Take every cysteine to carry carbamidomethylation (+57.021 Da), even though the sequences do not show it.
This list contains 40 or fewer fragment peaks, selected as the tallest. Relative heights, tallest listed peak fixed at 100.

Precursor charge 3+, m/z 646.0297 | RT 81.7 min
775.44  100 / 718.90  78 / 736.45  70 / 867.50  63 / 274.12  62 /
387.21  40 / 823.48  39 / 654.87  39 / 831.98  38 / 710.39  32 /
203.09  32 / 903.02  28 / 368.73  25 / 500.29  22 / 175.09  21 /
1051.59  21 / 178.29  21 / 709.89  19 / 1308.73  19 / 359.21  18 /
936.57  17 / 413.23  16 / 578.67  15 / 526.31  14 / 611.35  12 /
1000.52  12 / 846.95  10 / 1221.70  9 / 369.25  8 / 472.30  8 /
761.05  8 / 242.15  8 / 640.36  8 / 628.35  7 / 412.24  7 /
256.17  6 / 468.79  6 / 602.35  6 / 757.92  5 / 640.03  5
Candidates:
1) MAALIQSGLDLSPIITHR (confidence 0.99)
PTMs: none
Formula: C85H146N24O25S
Monoisotopic mass: 1935.0612 Da
From protein: L-threonine 3-dehydrogenase (tdh, Q8XEJ1)
Protein positions: 298-315
Organism: Escherichia coli
Measured neutral mass: 1935.067 Da
Order taken from the database: G8-L9, P13-I14, T16-R18
Assignments:
413.23 y3
526.31 y4
736.45 y6
368.73 y6++
823.48 y7
412.24 y7++
936.57 y8
468.79 y8++
1051.59 y9
1221.70 y11
611.35 y11++
1308.73 y12
654.87 y12++
718.90 y13++
775.44 y14++
831.98 y15++
867.50 y16++
578.67 y16+++
903.02 y17++
203.09 b2
274.12 b3
387.21 b4
500.29 b5
628.35 b6
1000.52 b10
602.35 y11-H2O++
709.89 y13-H2O++
710.39 y13-NH3++
175.09 a2
359.21 a4
472.30 a5
640.03 p-H2O+++
640.36 p-NH3+++
242.15 internal IQ
256.17 internal AAL
369.25 internal AALI

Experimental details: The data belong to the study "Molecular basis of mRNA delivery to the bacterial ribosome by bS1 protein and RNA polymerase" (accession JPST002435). The sample was prepared from Escherichia coli. The proteins underwent trypsin digestion. The mass spectrometer used was Orbitrap Fusion Lumos, with HCD as the fragmentation method.